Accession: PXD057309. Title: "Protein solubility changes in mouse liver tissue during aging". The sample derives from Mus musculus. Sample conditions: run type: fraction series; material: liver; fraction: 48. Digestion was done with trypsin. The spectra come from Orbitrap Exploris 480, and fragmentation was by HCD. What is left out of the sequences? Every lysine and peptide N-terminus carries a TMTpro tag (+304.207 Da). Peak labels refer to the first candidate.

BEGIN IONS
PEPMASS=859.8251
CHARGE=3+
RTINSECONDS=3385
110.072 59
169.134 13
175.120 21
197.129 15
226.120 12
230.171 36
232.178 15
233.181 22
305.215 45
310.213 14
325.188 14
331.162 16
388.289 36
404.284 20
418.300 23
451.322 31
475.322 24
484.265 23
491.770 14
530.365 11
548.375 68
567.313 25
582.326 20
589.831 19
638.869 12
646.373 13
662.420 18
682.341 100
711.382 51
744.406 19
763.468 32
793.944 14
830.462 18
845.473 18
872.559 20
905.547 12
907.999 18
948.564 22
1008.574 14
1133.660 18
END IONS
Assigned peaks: whole tag at 305.215; y3 at 331.162; b2 at 567.313; b3 at 682.341; b7^2 at 744.406; y4 at 763.468; b8^2 at 793.944; internal-PKFEV at 905.547; b10^2 at 907.999; y11^2 at 948.564
Call: FDDPKFEVIDKPQS (confidence 90%)
Calculated monoisotopic mass: 2576.4308 Da | Mass error: +8.8 ppm | Intensity explained: 31% | Bonds covered: 6 of 13 | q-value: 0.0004 | Protein match: ATP synthase peripheral stalk subunit F6, mitochondrial (Atp5pf, P97450) | Residues: 95-108 | Taxon: Mus musculus | Order not shown by the fragments: F1-D2, P4-E7, I9-D10, P12-S14